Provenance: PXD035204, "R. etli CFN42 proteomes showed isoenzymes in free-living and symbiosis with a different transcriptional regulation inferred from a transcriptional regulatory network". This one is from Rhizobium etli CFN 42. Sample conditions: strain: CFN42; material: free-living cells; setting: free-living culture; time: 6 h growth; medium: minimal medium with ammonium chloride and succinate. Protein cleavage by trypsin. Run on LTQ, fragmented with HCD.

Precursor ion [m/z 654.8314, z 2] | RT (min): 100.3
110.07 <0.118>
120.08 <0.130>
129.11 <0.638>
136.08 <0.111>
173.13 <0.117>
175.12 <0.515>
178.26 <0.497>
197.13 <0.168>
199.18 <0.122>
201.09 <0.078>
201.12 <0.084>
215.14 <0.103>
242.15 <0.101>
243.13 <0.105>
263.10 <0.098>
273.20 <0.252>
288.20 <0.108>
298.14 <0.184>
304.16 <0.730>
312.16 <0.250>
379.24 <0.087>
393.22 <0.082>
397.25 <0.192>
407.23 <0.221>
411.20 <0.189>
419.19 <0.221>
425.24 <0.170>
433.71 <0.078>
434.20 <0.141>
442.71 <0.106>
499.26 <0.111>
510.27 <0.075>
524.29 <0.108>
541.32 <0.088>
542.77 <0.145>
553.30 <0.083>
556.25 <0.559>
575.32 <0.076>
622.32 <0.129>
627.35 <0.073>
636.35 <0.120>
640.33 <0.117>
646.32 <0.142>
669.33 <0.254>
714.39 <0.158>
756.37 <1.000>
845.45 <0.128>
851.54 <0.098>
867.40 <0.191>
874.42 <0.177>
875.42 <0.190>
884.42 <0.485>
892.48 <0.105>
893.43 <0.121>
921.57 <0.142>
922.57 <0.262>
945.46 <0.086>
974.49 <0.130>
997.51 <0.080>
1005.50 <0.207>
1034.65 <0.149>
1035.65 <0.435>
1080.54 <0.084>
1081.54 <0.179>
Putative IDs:
#1 (-17.03)-QISLQSIHDER | 99%
Error: +1.0 ppm | Share of listed intensity explained: 54% | Bond coverage: 9 of 10 | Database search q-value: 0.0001 | Measured neutral mass: 1307.648 Da | Order taken from the database: Q1-I2
Fragment assignments:
110.07 <0.118> [immonium H]
120.08 <0.130> [?]
129.11 <0.638> [?]
136.08 <0.111> [?]
173.13 <0.117> [int. IS-CO]
175.12 <0.515> [y1]
178.26 <0.497> [?]
197.13 <0.168> [a2]
199.18 <0.122> [?]
201.09 <0.078> [?]
201.12 <0.084> [int. IS]
215.14 <0.103> [?]
242.15 <0.101> [int. LQ]
243.13 <0.105> [?]
263.10 <0.098> [?]
273.20 <0.252> [?]
288.20 <0.108> [?]
298.14 <0.184> [?]
304.16 <0.730> [y2]
312.16 <0.250> [b3]
379.24 <0.087> [?]
393.22 <0.082> [?]
397.25 <0.192> [a4]
407.23 <0.221> [b4-H2O]
411.20 <0.189> [?]
419.19 <0.221> [y3]
425.24 <0.170> [b4]
433.71 <0.078> [y7-H2O²⁺]
434.20 <0.141> [y7-NH3²⁺]
442.71 <0.106> [y7²⁺]
499.26 <0.111> [y8²⁺]
510.27 <0.075> [?]
524.29 <0.108> [?]
541.32 <0.088> [?]
542.77 <0.145> [y9²⁺]
553.30 <0.083> [b5]
556.25 <0.559> [y4]
575.32 <0.076> [?]
622.32 <0.129> [b6-H2O]
627.35 <0.073> [?]
636.35 <0.120> [?]
640.33 <0.117> [b6]
646.32 <0.142> [p-NH3²⁺]
669.33 <0.254> [y5]
714.39 <0.158> [?]
756.37 <1.000> [y6]
845.45 <0.128> [?]
851.54 <0.098> [?]
867.40 <0.191> [y7-NH3]
874.42 <0.177> [?]
875.42 <0.190> [?]
884.42 <0.485> [y7]
892.48 <0.105> [?]
893.43 <0.121> [?]
921.57 <0.142> [?]
922.57 <0.262> [?]
945.46 <0.086> [?]
974.49 <0.130> [?]
997.51 <0.080> [y8]
1005.50 <0.207> [b9]
1034.65 <0.149> [?]
1035.65 <0.435> [?]
1080.54 <0.084> [?]
1081.54 <0.179> [?]